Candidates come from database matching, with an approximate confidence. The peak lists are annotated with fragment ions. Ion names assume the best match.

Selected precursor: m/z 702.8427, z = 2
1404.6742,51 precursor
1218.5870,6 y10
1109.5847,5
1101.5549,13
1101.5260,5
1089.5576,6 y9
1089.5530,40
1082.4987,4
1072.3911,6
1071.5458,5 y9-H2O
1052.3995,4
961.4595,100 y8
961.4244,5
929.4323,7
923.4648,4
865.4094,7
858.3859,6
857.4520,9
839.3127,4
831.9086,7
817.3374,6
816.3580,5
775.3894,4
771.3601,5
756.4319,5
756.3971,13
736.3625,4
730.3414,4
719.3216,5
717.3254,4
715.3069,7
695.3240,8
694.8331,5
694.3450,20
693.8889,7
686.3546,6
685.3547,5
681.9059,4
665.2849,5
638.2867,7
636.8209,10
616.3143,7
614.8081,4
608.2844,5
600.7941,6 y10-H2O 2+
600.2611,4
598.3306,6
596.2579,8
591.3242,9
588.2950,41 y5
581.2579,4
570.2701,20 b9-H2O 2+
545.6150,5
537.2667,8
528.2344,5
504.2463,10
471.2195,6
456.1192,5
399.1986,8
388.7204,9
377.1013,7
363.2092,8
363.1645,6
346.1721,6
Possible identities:
  WEKPFEPENTK - 0.90
Molecular formula: C65H93N15O20 | Precursor error: -0.9 ppm | Share of listed intensity explained: 37% | Cleavages seen: 4 of 10 | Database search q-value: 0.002 | Residues whose order the peaks leave open: P4-E6, P7-K11

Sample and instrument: Cleaved with trypsin.